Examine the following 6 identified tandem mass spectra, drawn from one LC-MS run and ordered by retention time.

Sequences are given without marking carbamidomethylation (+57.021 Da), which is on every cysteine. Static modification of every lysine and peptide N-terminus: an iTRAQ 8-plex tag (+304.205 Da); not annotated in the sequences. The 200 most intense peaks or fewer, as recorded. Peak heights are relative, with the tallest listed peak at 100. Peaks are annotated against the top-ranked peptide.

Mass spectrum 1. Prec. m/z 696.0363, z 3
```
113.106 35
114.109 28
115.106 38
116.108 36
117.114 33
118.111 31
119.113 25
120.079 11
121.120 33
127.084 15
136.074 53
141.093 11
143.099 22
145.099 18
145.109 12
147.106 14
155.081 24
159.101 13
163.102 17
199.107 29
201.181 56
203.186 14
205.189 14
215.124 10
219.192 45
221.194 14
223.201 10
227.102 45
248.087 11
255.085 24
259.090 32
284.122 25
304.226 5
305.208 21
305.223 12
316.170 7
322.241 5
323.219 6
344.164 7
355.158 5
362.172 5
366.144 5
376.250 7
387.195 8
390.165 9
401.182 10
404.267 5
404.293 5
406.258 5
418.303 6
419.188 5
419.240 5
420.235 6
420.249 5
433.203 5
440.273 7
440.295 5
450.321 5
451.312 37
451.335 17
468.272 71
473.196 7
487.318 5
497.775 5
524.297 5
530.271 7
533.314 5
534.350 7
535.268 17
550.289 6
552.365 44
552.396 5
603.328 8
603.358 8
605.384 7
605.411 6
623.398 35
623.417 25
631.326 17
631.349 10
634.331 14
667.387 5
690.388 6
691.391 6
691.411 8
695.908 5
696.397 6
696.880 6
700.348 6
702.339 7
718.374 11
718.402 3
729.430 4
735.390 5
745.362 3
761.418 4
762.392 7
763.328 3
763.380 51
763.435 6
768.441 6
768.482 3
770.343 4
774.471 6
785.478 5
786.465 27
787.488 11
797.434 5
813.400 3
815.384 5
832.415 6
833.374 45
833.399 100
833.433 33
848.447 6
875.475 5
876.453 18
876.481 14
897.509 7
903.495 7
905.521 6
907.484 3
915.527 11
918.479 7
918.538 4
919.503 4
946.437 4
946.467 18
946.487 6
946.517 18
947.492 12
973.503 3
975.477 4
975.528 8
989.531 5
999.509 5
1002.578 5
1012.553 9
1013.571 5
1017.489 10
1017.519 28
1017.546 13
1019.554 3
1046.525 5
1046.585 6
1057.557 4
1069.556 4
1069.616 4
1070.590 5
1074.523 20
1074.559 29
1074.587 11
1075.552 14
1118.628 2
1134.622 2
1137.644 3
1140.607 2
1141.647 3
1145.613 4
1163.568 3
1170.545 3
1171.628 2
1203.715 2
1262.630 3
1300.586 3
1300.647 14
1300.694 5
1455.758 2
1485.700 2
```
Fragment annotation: y1 = 451.31; y2 = 552.37; y3 = 623.40; y4 = 786.47; y5 = 915.53; y6 = 1012.55; y8 = 1140.61; y11 = 1455.76; b1 = 468.27; b2 = 631.35; b3 = 718.37; b4 = 833.40; b5 = 946.49; b6 = 1017.52; b7 = 1074.56; b9 = 1300.65; y2-H2O = 534.35; y3-H2O = 605.38; y4-H2O = 768.44; y5-H2O = 897.51; y6-H2O^2 = 497.78; b3-H2O = 700.35; b4-H2O = 815.38; b6-H2O = 999.51; a1 = 440.27; a3 = 690.39; a6 = 989.53; internal-GPE = 284.12; internal-PEY = 390.17; Imm-Y = 136.07; reporter ion = 113.11; reporter ion = 114.11; reporter ion = 115.11; reporter ion = 116.11; reporter ion = 117.11; reporter ion = 118.11; reporter ion = 119.11; reporter ion = 121.12
Interpretation: YYSDLAGPEYATK
Est. probability: 99%

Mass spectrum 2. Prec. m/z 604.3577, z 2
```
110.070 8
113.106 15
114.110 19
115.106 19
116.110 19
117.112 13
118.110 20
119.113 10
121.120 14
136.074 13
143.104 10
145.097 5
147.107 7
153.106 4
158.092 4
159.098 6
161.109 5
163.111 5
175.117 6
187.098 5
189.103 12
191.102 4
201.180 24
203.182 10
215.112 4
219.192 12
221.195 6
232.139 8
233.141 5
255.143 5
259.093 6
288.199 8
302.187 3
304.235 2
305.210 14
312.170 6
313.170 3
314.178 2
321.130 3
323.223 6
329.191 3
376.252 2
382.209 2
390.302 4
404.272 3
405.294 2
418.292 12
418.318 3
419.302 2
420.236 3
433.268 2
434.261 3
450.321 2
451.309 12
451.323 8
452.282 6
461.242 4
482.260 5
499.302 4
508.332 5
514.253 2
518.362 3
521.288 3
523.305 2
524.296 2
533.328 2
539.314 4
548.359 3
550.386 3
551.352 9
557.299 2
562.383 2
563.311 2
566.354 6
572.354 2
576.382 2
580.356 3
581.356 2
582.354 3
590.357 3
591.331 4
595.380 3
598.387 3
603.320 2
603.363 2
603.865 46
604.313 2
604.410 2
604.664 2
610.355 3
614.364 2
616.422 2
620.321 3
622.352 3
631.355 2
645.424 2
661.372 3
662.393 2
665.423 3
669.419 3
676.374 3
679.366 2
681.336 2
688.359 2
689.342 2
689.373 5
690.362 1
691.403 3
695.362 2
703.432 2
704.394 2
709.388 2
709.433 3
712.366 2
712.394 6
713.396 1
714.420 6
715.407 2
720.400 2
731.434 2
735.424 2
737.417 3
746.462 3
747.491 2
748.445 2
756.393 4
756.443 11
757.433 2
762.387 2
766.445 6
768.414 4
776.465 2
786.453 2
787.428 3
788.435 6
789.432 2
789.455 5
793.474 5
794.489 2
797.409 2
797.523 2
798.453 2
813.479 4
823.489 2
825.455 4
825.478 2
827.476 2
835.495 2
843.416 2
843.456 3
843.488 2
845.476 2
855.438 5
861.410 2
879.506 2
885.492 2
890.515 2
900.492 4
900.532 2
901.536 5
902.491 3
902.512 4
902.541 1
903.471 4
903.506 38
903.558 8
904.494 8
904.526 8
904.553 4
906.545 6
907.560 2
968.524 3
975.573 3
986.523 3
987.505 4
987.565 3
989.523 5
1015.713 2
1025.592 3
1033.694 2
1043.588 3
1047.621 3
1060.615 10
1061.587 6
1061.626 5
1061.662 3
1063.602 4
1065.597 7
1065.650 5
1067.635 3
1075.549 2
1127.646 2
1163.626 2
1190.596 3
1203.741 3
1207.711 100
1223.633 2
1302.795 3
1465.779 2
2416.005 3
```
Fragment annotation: y1 = 175.12; y3 = 329.19; y5 = 499.30; y7 = 669.42; y8 = 756.44; b1 = 452.28; b2 = 539.31; b3 = 610.36; b4 = 709.43; b5 = 766.45; y1-NH3 = 158.09; y2-NH3 = 255.14; y3-NH3 = 312.17; b4-H2O = 691.40; b5-H2O = 748.45; a3 = 582.35; prec = 1207.71; reporter ion = 113.11; reporter ion = 114.11; reporter ion = 115.11; reporter ion = 116.11; reporter ion = 117.11; reporter ion = 118.11; reporter ion = 119.11; reporter ion = 121.12; y3-NH3+i = 313.17
Interpretation: FSAVGLGPR
Est. probability: 90%

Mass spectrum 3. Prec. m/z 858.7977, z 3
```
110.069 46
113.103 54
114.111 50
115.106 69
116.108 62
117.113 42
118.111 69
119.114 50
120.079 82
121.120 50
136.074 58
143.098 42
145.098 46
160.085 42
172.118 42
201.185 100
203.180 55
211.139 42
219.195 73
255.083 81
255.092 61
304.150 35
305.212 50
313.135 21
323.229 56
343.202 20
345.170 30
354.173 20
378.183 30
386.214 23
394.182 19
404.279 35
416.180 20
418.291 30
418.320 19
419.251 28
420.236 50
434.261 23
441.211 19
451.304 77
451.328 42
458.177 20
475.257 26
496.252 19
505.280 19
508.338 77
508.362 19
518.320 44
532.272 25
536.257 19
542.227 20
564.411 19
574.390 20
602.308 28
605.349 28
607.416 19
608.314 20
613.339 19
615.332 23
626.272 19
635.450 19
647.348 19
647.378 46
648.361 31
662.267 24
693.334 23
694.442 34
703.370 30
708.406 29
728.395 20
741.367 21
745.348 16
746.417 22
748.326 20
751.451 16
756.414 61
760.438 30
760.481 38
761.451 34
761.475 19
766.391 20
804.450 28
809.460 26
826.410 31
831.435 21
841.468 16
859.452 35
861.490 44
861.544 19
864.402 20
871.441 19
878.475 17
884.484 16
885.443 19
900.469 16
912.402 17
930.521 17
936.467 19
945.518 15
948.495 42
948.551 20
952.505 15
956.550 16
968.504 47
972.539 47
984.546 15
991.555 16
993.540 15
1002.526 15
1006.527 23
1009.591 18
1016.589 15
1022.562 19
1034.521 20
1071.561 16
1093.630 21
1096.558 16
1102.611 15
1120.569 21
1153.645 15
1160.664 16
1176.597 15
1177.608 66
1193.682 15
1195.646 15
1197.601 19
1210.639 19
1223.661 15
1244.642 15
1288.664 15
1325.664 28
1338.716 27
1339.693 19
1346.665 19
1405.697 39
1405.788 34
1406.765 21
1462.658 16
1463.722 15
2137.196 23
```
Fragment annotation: y2 = 508.34; y3 = 607.42; y4 = 694.44; y5 = 809.46; y6 = 972.54; y11^2 = 728.40; b1 = 404.28; b2 = 518.32; b3 = 647.38; b4 = 760.44; b5 = 861.49; b9 = 1176.60; y8-NH3 = 1153.65; b6-H2O = 930.52; Imm-Y = 136.07; cleaved tag = 305.21; reporter ion = 113.10; reporter ion = 114.11; reporter ion = 115.11; reporter ion = 116.11; reporter ion = 117.11; reporter ion = 118.11; reporter ion = 119.11; reporter ion = 121.12
Interpretation: VNEITSGNGVEVVYDSVGK
Est. probability: 99%

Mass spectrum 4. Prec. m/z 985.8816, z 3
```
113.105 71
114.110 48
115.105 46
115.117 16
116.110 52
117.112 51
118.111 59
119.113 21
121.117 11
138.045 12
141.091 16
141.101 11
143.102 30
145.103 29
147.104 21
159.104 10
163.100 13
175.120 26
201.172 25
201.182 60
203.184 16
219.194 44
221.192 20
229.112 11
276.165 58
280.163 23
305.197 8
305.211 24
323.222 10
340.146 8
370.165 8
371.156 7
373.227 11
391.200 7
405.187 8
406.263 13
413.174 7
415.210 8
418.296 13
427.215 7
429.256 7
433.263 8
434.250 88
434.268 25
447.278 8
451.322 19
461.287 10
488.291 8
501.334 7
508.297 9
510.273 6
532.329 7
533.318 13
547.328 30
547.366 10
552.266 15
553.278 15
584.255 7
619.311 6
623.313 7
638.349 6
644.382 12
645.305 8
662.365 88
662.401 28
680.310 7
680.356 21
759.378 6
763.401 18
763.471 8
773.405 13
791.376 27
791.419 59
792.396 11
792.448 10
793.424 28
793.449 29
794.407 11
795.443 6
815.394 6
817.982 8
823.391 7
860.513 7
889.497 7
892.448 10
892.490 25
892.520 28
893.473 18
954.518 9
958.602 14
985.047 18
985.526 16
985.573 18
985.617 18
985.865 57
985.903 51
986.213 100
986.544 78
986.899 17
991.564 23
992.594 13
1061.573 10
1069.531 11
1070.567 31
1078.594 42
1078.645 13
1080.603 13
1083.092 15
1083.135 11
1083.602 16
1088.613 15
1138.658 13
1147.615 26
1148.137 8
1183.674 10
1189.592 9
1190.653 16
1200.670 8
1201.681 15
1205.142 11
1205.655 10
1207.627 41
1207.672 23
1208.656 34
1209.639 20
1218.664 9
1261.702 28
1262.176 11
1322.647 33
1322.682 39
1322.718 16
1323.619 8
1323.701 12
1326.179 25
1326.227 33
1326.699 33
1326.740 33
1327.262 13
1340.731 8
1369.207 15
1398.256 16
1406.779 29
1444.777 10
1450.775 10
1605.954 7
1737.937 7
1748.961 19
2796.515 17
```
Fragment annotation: y1 = 175.12; y2 = 276.17; y6 = 793.42; y7 = 892.49; y8 = 991.56; y9 = 1078.59; y10 = 1207.63; y11 = 1322.65; y16^2 = 1083.09; y17^2 = 1147.62; y18^2 = 1205.14; y19^2 = 1261.70; b1 = 434.25; b3 = 662.37; b4 = 791.42; b8 = 1201.68; b10 = 1748.96; b15^2 = 1138.66; b18^2 = 1340.73; y9-NH3 = 1061.57; y12-NH3 = 1737.94; b4-H2O = 773.41; b7-H2O = 1070.57; b8-H2O = 1183.67; a1 = 406.26; internal-VLQF = 488.29; cleaved tag = 305.21; reporter ion = 113.11; reporter ion = 114.11; reporter ion = 115.11; reporter ion = 115.12; reporter ion = 116.11; reporter ion = 117.11; reporter ion = 118.11; reporter ion = 119.11; reporter ion = 121.12; y16^2+i = 1083.60
Interpretation: ELDEPVTLKDESVVLQFETR
Est. probability: 99%

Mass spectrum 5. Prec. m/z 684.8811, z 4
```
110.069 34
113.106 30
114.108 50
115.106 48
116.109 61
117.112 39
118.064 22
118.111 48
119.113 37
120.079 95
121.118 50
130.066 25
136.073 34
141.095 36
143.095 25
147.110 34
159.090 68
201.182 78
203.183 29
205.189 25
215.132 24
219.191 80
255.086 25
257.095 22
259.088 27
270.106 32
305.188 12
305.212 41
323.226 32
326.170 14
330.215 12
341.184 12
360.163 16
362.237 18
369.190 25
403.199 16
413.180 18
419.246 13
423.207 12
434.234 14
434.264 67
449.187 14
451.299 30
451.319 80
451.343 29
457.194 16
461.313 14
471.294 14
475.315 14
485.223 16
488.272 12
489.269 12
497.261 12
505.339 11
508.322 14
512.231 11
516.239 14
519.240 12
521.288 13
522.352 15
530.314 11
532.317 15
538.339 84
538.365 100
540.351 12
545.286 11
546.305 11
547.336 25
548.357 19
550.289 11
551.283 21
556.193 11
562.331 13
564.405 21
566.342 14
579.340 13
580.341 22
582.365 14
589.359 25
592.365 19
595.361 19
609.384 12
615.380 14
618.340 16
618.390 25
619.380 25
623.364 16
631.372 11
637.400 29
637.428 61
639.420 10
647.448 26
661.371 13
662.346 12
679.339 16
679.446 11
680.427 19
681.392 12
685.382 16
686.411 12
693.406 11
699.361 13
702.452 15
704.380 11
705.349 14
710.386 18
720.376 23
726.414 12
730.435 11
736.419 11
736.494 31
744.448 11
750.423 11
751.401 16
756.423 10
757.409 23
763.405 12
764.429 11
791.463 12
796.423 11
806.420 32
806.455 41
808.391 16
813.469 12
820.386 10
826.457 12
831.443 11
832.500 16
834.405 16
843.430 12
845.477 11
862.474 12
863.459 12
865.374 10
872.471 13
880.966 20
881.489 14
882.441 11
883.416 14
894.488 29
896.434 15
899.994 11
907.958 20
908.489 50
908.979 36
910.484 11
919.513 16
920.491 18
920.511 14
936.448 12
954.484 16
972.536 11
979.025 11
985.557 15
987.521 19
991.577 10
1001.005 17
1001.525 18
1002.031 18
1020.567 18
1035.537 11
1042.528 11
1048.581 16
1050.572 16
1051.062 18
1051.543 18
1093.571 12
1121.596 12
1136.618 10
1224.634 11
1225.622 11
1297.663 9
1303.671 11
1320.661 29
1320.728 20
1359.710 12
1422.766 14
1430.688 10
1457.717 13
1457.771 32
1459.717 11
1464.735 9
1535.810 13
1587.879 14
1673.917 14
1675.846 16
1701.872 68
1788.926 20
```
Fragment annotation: y1 = 451.32; y3 = 637.43; y4 = 736.49; b1 = 434.26; b2 = 547.34; b3 = 618.39; b5 = 806.46; b6 = 919.51; b7 = 1048.58; b10 = 1320.66; b11 = 1457.72; b13 = 1701.87; b14^2 = 907.96; b15^2 = 1001.01; y15-H2O^2 = 985.56; y16-NH3^2 = 1051.54; b10-NH3 = 1303.67; b11-H2O^2 = 720.38; a7 = 1020.57; internal-FIWV = 546.31; Imm-H = 110.07; Imm-W = 159.09; cleaved tag = 305.21; reporter ion = 113.11; reporter ion = 114.11; reporter ion = 115.11; reporter ion = 116.11; reporter ion = 117.11; reporter ion = 118.11; reporter ion = 119.11; reporter ion = 121.12; b6+i = 920.51
Interpretation: EIAMGLEASNHPFIWVVSK
Est. probability: 99%

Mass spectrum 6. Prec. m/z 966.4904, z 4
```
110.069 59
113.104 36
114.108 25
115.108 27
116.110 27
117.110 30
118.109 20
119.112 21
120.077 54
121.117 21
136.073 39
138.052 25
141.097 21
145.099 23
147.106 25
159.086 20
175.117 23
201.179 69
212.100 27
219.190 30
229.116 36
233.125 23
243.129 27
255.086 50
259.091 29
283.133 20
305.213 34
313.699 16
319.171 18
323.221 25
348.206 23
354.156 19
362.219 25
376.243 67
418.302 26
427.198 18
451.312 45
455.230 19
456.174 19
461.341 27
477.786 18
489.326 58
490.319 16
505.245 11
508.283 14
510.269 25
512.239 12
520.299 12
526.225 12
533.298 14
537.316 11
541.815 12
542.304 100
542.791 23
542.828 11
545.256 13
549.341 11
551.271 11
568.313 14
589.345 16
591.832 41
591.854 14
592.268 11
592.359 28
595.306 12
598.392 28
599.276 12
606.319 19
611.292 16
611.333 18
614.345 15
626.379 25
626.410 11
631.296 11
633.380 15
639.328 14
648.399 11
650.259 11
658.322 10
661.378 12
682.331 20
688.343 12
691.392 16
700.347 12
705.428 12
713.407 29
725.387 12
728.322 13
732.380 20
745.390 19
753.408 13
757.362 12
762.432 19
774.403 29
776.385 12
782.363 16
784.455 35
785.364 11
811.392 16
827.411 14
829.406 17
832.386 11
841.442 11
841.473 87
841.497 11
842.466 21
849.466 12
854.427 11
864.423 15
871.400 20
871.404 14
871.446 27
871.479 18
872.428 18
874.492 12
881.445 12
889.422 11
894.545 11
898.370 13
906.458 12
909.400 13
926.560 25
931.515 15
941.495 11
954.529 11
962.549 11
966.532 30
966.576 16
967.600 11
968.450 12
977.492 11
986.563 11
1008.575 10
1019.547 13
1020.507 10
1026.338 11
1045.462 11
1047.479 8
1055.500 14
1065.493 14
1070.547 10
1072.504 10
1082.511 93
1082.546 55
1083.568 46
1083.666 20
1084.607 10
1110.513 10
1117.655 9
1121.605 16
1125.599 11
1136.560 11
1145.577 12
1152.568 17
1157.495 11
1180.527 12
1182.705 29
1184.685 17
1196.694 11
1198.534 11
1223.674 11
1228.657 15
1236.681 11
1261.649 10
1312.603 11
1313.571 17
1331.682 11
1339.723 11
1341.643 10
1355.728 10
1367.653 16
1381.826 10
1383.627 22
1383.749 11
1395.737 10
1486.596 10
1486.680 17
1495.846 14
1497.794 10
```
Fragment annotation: y1 = 175.12; y4 = 510.27; y7 = 871.45; y9 = 1082.51; y10^2 = 599.28; y12 = 1383.63; b1 = 376.24; b2 = 489.33; b3 = 626.38; b3^2 = 313.70; b4 = 713.41; b5 = 784.46; b6 = 841.47; b7^2 = 477.79; b8^2 = 542.30; b9^2 = 591.83; b12^2 = 762.43; y8-NH3 = 968.45; y9-NH3 = 1065.49; y10-NH3 = 1180.53; b4-H2O^2 = 348.21; b8-H2O^2 = 533.30; a2 = 461.34; a3 = 598.39; Imm-H = 110.07; Imm-Y = 136.07; reporter ion = 113.10; reporter ion = 114.11; reporter ion = 115.11; reporter ion = 116.11; reporter ion = 117.11; reporter ion = 118.11; reporter ion = 119.11; reporter ion = 121.12
Interpretation: ALHSAGIEVILDVVYNHTNEADDPNPYTTSFR
Est. probability: 90%

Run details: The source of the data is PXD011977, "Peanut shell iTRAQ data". The sample was obtained from Arachis hypogaea. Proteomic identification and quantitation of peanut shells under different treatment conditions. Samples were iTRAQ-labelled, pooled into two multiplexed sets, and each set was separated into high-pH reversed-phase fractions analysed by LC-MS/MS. Sample conditions: run type: fraction series; material: shell; extract: high-pH reversed-phase peptide fraction; itraq channels: mixed treatment conditions. The sample was digested using trypsin. Instrument = TripleTOF 5600.